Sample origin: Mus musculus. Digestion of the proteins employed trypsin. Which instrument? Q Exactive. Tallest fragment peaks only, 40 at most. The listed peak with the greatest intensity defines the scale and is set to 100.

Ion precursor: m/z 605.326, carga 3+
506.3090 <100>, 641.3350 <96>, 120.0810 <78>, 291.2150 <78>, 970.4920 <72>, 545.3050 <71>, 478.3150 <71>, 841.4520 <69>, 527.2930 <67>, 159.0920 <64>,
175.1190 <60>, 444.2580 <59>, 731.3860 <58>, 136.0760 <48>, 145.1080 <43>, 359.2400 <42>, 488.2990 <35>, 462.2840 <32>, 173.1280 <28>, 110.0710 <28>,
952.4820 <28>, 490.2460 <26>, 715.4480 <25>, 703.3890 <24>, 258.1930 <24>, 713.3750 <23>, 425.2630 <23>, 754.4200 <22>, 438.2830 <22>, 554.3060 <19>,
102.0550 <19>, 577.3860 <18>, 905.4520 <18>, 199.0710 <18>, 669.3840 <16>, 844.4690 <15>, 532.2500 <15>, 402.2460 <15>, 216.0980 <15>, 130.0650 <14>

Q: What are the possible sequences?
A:
1. (itraq4)-AIDTWIESISELHR: secure, 98%

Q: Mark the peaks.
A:
102.0550 Imm-E
110.0710 Imm-H
145.1080 whole tag
159.0920 Imm-W
175.1190 y1
425.2630 y3
444.2580 b3
527.2930 b4-H2O
545.3050 b4
554.3060 y4
641.3350 y5
703.3890 a5
713.3750 b5-H2O
731.3860 b5
754.4200 y6
841.4520 y7
844.4690 b6
952.4820 y8-H2O
970.4920 y8